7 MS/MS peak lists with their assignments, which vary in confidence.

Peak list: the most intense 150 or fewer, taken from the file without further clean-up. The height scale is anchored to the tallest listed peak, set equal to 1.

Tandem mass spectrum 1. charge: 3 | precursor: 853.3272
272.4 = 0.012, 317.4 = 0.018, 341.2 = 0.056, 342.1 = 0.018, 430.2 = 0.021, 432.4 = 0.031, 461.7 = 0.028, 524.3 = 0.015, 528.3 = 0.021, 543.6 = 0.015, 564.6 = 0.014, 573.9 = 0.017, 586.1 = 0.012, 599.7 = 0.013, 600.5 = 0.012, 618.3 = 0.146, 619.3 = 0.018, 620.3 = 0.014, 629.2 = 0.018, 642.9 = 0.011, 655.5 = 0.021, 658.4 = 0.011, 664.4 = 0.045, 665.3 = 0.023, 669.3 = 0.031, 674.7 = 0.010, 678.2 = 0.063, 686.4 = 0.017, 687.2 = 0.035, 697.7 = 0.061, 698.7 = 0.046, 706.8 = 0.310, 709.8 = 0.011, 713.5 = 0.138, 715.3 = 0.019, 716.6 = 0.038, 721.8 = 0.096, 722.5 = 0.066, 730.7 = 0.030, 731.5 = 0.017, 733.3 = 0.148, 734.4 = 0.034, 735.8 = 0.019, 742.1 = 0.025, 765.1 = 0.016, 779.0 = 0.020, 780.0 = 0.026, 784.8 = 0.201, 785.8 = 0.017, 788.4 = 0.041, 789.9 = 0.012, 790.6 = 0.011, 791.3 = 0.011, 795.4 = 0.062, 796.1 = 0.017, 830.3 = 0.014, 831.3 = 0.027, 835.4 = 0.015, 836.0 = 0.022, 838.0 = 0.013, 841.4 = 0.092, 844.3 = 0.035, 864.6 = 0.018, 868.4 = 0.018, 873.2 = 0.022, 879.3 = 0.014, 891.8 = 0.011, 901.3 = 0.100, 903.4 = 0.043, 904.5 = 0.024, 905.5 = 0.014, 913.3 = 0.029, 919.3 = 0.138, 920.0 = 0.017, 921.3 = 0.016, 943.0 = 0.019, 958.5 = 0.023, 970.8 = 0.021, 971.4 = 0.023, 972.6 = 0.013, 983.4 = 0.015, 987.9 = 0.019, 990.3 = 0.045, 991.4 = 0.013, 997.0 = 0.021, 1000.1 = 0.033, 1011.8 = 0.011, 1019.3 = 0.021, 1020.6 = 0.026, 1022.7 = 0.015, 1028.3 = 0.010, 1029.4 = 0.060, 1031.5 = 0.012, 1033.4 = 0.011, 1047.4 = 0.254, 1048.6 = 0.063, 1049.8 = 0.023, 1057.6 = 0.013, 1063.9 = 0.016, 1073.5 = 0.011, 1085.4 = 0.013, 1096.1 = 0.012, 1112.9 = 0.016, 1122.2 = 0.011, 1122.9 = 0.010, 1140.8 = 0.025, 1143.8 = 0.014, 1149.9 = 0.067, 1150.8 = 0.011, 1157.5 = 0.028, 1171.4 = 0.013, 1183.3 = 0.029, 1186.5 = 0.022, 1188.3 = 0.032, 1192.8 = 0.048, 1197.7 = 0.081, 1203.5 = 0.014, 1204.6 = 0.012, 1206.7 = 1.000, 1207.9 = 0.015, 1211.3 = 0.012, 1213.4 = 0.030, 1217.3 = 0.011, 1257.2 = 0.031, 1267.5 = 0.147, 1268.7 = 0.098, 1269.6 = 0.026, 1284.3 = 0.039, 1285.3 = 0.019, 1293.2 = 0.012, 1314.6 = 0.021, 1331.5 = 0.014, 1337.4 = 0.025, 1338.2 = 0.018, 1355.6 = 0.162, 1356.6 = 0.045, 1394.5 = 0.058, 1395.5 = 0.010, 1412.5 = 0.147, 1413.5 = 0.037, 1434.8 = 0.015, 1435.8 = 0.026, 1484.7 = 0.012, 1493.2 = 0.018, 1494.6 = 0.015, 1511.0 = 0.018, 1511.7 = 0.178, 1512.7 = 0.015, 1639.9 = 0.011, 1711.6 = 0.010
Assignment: AGAAADS[Phospho]DDEDDAAGVGAADDGEDGIK (0.99)
Matched intensity: 59%; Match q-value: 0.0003
Peak labels: y4 432.4 | y6 618.3 | y6 M+1 619.3 | b14-H2O^2 669.3 | b14^2 678.2 | b15-H2O^2 697.7 | b15^2 706.8 | y16-H2O^2 721.8 | y16^2 730.7 | y7 733.3 | y7 M+1 734.4 | b17^2 784.8 | y17^2 788.4 | y8-NH3 831.3 | y19-H2O^2 or y9-H2O 901.3 | b20^2 913.3 | y9 919.3 | b21^2 970.8 | y11-H2O 1029.4 | y11 1047.4 | y11 M+1 1048.6 | b25^2 1149.9 | b26-H3PO4^2 1157.5 | b26-H2O^2 1197.7 | b26^2 1206.7 | b12 1213.4 | b13 1284.3 | b13 M+1 1285.3 | b14-H2O 1337.4 | b14-H2O M+1 1338.2 | b14 1355.6 | b14 M+1 1356.6 | b15-H2O 1394.5 | b15-H2O M+1 1395.5 | b15 1412.5 | b16 1511.7 | b16 M+1 1512.7

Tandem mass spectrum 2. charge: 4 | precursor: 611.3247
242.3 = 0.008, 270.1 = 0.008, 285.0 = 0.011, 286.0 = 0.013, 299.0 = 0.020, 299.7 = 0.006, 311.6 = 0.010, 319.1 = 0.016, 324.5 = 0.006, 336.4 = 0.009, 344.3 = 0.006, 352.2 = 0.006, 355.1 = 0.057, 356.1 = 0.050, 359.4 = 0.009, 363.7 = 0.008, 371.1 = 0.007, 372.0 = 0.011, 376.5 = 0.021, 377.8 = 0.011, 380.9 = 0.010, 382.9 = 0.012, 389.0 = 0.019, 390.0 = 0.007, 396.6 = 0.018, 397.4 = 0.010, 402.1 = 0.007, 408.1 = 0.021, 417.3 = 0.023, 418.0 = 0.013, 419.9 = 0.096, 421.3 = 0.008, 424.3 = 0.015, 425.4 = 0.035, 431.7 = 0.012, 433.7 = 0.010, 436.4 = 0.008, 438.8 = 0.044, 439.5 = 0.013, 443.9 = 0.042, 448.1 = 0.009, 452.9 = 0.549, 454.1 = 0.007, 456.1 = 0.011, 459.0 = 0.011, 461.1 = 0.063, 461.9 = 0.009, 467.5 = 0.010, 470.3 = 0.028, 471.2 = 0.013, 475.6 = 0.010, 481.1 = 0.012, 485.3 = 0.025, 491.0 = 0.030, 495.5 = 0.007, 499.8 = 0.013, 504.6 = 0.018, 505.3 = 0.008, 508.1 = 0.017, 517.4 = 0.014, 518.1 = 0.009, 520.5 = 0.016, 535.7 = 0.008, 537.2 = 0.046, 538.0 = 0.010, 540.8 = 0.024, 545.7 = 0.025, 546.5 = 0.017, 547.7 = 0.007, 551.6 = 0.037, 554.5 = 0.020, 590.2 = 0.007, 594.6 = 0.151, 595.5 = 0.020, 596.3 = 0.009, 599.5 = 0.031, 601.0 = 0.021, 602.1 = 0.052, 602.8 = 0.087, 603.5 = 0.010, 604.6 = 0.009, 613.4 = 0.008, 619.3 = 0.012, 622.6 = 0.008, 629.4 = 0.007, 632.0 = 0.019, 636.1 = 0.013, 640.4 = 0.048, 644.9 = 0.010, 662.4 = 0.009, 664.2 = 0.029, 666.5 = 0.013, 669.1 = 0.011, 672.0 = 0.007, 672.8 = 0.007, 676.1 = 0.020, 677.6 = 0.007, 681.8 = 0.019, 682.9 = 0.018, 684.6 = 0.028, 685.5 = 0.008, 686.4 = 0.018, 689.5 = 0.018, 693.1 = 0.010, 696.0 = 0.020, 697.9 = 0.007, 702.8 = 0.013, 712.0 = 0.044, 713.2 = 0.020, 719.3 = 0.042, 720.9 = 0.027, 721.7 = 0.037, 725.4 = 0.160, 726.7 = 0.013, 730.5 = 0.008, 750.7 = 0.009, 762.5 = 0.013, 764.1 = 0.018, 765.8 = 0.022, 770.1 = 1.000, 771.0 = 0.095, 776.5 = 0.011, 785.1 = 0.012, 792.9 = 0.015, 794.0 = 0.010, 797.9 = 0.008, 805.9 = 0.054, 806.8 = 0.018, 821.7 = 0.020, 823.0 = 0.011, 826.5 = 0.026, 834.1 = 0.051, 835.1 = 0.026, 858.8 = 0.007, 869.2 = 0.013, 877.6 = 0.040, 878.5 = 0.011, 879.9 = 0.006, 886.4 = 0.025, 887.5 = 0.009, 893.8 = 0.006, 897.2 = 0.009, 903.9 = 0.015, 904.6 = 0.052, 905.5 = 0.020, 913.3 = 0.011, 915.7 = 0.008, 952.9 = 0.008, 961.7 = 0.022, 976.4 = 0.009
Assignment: RIPGPPASGAPSS[Phospho]PGLAGRPPVAPR (0.85) or RIPGPPASGAPS[Phospho]SPGLAGRPPVAPR (0.15)
Same sequence; the site is what is uncertain.
Matched intensity: 46%
Peak labels (first sequence): y13-H3PO4^3 419.9 | b10^2 452.9 | y12^2 594.6 | b20-H3PO4^3 602.8 | y23^3 725.4 | y15^2 770.1 | y17^2 834.1 | y18^2 877.6

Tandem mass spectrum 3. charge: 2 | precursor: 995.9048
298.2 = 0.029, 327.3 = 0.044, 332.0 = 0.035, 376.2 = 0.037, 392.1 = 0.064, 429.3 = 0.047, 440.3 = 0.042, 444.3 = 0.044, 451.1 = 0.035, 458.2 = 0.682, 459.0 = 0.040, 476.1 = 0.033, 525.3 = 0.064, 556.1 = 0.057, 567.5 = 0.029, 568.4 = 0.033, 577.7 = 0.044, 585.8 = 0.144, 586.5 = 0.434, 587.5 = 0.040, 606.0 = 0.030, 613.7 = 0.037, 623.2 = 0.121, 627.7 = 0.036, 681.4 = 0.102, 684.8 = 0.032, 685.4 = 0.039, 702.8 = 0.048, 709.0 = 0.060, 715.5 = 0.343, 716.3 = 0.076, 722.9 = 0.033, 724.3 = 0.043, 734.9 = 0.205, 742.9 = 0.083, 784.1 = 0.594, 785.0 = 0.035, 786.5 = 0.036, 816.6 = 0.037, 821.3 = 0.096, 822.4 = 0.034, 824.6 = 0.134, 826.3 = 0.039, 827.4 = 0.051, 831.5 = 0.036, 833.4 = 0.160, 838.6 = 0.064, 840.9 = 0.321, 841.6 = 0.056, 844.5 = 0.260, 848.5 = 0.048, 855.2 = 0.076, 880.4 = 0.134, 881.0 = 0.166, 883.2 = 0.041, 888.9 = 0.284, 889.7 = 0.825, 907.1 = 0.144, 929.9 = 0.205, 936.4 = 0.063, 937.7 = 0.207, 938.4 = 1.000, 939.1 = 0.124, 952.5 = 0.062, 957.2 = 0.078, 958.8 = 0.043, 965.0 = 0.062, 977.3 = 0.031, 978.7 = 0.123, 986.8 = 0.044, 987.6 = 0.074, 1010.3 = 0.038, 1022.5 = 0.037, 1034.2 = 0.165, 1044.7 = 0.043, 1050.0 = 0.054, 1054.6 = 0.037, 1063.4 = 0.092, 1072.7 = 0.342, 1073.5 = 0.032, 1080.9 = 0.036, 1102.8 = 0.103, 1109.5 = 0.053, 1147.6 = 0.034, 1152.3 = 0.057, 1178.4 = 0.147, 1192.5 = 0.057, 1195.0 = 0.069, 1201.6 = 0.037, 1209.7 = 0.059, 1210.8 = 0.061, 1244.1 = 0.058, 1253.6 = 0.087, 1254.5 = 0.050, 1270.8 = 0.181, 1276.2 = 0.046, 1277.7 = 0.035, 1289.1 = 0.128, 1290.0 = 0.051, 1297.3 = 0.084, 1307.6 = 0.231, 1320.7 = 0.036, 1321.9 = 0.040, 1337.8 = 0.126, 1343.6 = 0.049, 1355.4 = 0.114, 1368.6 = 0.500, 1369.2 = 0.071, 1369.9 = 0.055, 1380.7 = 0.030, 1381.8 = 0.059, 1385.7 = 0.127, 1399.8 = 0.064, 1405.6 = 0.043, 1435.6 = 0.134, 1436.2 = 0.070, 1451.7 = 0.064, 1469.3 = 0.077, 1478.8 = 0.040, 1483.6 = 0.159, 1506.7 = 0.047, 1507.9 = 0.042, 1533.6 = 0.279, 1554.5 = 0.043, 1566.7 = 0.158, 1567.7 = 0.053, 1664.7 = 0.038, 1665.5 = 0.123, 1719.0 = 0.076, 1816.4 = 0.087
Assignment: NLVT[Phospho]DS[Phospho]EDLEEKPGER (0.99)
Matched intensity: 39%; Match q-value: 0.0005
Peak labels: b3 327.3 | y4-H2O 440.3 | y4 458.2 | y4 M+1 459.0 | b5-H3PO4 525.3 | y5-H2O 568.4 | y5 586.5 | y5 M+1 587.5 | b5 623.2 | y11^2 684.8 | y6 715.5 | y6 M+1 716.3 | y13-H3PO4^2 784.1 | b7-H3PO4 821.3 | b7-H3PO4 M+1 822.4 | y7-NH3 827.4 | y7 844.5 | b8-H3PO4 936.4 | b8 1034.2 | y9-H2O 1054.6 | y9 1072.7 | b9 1147.6 | b10-H3PO4 1178.4 | y10 1201.6 | b11-H3PO4 1307.6 | y11 1368.6 | y12-H3PO4 1385.7 | b11 1405.6 | b12-H3PO4 1435.6 | y12 1483.6 | b12 1533.6 | y13-H3PO4 1566.7 | y13-H3PO4 M+1 1567.7 | y13 1664.7

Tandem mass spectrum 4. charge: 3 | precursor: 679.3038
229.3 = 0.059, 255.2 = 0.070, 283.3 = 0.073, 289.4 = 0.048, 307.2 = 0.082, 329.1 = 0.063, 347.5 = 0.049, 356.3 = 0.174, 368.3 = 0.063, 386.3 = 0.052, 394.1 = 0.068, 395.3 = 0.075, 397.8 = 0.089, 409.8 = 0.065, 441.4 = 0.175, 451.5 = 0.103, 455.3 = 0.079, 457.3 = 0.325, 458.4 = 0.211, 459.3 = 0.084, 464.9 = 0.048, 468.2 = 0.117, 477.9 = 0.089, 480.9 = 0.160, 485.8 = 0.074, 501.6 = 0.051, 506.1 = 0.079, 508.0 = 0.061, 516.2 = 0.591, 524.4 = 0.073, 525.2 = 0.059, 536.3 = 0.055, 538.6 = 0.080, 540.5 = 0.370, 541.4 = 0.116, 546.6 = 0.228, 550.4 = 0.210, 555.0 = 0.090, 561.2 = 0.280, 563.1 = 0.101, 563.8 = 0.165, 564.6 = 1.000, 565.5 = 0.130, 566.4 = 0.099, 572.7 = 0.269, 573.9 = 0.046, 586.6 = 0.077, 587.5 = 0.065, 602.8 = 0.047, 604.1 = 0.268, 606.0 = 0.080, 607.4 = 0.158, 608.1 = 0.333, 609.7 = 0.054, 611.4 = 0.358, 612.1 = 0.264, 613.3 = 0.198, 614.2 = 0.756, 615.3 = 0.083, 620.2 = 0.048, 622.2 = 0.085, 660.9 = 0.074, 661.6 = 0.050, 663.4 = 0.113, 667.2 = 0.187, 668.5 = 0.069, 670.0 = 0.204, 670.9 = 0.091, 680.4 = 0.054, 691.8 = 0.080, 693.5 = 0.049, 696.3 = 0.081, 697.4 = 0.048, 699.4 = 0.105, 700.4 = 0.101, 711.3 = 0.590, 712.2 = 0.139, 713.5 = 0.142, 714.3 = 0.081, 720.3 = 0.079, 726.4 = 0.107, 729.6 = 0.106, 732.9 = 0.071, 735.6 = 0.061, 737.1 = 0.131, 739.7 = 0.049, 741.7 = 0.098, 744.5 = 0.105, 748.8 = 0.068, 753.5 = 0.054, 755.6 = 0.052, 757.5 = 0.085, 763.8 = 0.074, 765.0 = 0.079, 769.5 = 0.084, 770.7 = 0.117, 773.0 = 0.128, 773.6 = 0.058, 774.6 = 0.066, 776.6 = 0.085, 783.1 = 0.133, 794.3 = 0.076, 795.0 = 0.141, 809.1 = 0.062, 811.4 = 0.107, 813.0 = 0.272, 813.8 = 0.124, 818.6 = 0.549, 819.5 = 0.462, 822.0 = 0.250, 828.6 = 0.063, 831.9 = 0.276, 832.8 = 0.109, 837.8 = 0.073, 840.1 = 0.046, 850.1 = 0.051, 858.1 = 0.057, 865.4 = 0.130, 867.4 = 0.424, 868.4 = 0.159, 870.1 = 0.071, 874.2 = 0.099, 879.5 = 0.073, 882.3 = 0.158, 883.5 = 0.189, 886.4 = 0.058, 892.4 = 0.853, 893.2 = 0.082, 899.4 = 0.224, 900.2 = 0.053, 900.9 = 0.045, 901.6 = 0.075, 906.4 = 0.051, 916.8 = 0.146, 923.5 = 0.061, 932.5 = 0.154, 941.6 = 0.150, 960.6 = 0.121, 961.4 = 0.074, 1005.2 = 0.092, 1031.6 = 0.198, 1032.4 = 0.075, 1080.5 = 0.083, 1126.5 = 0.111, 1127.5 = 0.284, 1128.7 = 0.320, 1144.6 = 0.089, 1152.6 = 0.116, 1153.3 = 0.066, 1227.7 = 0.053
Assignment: GPPAAGGAPAAAAALT[Phospho]PTGS[Phospho]GGR (0.85) or GPPAAGGAPAAAAALT[Phospho]PT[Phospho]GSGGR (0.15)
Same sequence; the site is what is uncertain.
Matched intensity: 25%
Peak labels (first sequence): b6 451.5 | b13^2 480.9 | b14^2 or y6-H3PO4 516.2 | y6 614.2 | y6 M+1 615.3 | y7 711.3 | y7 M+1 712.2 | b18-H3PO4^2 713.5 | y15^2 729.6 | y16^2 765.0 | y8-H3PO4 794.3 | b11 818.6 | y18^2 822.0 | y8 892.4 | y21^2 941.6 | b13 960.6 | b13 M+1 961.4 | y9 1005.2 | b14 1031.6 | b14 M+1 1032.4 | b15 1144.6 | b16-H3PO4 1227.7

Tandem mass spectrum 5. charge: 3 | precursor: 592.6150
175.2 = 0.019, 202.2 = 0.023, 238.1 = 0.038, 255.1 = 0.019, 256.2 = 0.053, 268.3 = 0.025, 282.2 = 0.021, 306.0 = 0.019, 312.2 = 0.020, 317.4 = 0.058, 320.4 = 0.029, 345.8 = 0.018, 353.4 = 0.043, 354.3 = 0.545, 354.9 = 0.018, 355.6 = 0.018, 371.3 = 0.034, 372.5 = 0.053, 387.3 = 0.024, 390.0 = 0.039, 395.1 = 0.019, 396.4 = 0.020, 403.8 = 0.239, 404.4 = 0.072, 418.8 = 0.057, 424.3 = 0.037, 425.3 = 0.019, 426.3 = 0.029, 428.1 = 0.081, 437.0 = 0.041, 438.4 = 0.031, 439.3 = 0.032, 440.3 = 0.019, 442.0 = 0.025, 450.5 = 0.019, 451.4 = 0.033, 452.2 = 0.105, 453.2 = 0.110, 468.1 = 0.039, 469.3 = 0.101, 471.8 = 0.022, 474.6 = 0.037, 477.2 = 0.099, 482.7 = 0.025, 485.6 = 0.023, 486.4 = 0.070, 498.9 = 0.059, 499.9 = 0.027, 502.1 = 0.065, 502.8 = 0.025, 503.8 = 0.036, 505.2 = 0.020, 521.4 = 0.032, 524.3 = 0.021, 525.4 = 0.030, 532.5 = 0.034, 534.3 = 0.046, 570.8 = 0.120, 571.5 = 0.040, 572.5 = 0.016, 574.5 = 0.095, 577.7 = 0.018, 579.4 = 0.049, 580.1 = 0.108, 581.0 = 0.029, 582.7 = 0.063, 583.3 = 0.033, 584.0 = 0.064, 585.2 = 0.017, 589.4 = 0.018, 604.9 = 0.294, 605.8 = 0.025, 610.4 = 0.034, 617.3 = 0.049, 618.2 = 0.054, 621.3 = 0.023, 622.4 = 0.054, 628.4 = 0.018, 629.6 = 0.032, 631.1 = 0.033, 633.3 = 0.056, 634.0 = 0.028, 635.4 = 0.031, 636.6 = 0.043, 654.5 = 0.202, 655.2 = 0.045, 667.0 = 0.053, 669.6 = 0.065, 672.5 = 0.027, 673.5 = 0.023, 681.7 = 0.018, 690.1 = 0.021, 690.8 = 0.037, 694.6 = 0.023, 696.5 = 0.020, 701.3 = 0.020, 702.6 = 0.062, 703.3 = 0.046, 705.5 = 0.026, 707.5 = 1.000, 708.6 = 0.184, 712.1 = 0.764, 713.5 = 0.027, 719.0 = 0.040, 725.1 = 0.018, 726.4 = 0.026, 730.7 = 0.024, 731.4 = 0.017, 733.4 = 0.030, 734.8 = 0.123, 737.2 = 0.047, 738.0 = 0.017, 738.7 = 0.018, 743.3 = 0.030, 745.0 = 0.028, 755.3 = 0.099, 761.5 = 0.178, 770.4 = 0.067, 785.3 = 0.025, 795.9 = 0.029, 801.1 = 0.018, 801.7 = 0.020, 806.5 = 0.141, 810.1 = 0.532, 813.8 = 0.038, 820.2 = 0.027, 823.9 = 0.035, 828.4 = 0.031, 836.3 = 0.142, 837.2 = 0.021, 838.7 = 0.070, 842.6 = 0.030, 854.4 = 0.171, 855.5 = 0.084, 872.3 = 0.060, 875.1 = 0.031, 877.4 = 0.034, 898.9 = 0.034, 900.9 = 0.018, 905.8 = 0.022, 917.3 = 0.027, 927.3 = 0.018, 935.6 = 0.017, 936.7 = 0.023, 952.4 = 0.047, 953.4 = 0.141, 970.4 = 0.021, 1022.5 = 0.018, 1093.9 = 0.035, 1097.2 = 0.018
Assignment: SS[Phospho]VDVDSTVVPNAHLR (0.60) or S[Phospho]SVDVDSTVVPNAHLR (0.35)
Same sequence; the site is what is uncertain.
Peak labels (first sequence): b3 354.3 | b4-H3PO4 371.3 | y11^3 or y7^2 403.8 | y8^2 453.2 | b4 469.3 | y11^2 604.9 | y5 610.4 | y12^2 654.5 | y6 707.5 | y6 M+1 708.6 | y13^2 712.1 | y14^2 761.5 | b7 770.4 | y7 806.5

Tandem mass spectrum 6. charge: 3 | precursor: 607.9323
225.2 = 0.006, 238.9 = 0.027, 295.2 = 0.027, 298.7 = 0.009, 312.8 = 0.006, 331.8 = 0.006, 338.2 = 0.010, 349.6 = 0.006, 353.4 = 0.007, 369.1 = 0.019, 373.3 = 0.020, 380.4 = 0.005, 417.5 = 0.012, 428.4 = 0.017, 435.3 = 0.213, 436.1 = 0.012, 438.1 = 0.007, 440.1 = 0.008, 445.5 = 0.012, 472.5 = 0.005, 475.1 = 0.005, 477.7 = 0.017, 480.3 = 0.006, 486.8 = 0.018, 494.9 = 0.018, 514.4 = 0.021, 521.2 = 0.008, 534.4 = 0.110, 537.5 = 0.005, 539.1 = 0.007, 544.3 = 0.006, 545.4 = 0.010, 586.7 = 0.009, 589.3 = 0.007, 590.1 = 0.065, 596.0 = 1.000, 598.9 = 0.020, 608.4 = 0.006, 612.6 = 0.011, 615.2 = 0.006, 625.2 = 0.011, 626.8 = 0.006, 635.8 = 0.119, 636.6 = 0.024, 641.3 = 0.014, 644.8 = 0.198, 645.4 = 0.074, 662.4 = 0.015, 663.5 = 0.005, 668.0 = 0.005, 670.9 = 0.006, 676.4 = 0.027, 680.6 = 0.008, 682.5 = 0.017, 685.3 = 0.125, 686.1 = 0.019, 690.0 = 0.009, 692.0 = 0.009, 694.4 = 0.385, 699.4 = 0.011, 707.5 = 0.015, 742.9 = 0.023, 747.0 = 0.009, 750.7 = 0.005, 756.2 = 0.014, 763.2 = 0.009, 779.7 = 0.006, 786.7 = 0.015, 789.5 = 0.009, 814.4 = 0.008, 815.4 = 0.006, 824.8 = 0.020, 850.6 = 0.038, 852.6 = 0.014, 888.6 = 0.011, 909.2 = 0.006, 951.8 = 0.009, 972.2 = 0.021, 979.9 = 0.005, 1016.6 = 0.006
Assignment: RM[Oxidation]S[Phospho]EVGSESTQVPYR (0.80) or RM[Oxidation]SEVGS[Phospho]ESTQVPYR (0.20)
Same sequence; the site is what is uncertain.
Peak labels (first sequence): y3 435.3 | y3 M+1 436.1 | y4 534.4 | b11-H3PO4^2 596.0 | b11-H2O^2 635.8 | b11^2 644.8 | y12^2 676.4 | b12-H2O^2 685.3 | b12^2 694.4 | b13^2 742.9 | y7 850.6 | b8 972.2

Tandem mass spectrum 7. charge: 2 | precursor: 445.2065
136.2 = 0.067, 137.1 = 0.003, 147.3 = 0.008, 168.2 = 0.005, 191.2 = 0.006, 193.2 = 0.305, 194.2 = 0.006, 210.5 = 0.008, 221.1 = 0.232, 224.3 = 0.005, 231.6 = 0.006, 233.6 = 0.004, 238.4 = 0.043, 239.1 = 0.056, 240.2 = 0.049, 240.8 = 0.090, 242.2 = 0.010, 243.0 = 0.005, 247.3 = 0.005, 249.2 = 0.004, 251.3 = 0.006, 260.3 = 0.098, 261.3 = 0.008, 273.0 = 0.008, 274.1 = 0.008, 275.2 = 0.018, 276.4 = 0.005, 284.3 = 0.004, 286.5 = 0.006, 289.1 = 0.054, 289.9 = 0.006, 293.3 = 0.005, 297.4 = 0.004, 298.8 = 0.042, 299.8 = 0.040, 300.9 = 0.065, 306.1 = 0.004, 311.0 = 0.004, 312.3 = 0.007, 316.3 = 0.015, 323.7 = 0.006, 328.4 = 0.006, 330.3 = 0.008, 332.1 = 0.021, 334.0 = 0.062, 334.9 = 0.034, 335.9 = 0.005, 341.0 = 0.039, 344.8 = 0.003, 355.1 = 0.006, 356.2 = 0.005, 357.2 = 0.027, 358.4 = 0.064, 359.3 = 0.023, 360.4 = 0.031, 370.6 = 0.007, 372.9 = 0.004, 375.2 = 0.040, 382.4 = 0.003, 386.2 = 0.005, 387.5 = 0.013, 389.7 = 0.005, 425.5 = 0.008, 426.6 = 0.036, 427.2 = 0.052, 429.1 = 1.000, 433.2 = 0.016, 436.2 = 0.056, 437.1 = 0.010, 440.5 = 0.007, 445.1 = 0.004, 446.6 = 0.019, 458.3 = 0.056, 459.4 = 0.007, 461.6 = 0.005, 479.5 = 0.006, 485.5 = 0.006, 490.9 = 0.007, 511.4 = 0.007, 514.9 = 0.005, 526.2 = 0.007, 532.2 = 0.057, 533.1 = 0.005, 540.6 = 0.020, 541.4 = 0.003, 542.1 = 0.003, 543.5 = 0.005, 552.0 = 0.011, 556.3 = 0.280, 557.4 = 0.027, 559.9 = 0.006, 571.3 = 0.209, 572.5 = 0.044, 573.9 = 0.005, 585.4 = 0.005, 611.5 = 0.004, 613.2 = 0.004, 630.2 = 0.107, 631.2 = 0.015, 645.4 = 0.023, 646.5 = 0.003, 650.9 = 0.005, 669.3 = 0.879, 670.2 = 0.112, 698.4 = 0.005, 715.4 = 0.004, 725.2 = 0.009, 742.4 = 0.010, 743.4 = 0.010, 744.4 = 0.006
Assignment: GYLT[Phospho]DLK (0.99)
Matched intensity: 55%; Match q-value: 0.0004
Peak labels: immonium Y 136.2 | a2 193.2 | b2 221.1 | y2 260.3 | b3 334.0 | y3-H2O 357.2 | y3 375.2 | prec-H2O^2 436.2 | y4-H3PO4 458.3 | y4-H3PO4 M+1 459.4 | b5-H3PO4 532.2 | b5-H3PO4 M+1 533.1 | y4 556.3 | y4 M+1 557.4 | y5-H3PO4 571.3 | y5-H3PO4 M+1 572.5 | b5 630.2 | b5 M+1 631.2 | b6-H3PO4 645.4 | b6-H3PO4 M+1 646.5 | y5 669.3 | y5 M+1 670.2

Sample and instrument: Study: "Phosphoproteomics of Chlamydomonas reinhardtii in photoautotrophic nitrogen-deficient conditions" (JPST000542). The sample was digested using trypsin. Data acquired on LTQ Orbitrap. The fragment scans are low resolution (about ±0.5 m/z).